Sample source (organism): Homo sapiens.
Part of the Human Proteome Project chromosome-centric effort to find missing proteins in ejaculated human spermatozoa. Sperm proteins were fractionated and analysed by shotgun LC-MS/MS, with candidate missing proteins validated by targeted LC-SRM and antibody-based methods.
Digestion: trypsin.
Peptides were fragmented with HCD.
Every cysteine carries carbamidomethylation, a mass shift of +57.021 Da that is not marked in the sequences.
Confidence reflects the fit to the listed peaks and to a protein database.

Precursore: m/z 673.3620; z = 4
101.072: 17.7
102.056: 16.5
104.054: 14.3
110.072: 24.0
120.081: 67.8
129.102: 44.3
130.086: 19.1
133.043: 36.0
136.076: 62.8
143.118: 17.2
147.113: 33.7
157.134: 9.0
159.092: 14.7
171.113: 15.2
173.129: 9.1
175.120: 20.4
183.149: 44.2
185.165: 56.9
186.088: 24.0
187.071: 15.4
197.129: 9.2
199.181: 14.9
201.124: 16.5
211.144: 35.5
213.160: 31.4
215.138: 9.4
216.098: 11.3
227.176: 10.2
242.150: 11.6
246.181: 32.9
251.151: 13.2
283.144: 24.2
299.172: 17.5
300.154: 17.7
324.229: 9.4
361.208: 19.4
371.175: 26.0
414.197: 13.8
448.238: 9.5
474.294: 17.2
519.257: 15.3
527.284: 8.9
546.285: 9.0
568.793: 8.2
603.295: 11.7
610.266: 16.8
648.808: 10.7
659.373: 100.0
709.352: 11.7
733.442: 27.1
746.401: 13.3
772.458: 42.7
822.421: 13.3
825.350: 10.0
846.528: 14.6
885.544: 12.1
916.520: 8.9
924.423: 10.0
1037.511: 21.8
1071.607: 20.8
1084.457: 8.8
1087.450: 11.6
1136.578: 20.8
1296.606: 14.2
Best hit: VLPHM[+15.9949]VESQVCPLIGEILGQLDVK (99%)
Modifications: oxidation on M5; Formula: C119H200N30O36S2; Monoisotopic mass: 2689.4183 Da; Precursor mass error: +0.2 ppm; Backbone bonds with an ion: 13 of 23; Source protein: BPI fold-containing family A member 3 (BPIFA3, Q9BQP9); Taxon: Homo sapiens
Peak assignments: 147.113 is y1 +K, 246.181 is y2 +V, 361.208 is y3 +D, 474.294 is y4 +L, 659.373 is y6 +GQ, 772.458 is y7 +L, 885.544 is y8 +I, 1071.607 is y10 +GE, 213.160 is b2 +VL, 822.421 is b7, 1037.511 is b9 +SQ, 519.257 is b9²⁺, 1136.578 is b10 +V, 568.793 is b10²⁺, 1296.606 is b11 +C, 648.808 is b11²⁺, 129.102 is y1-H2O, 130.086 is y1-NH3, 185.165 is a2, 299.172 is internal LGQ, 300.154 is internal IGE, 324.229 is internal PLI, 371.175 is internal CPL, 414.197 is internal GQLD, 610.266 is internal PHM[+15.9949]VE, 101.072 is imm Q, 102.056 is imm E, 104.054 is imm M, 110.072 is imm H, 133.043 is imm C(cam)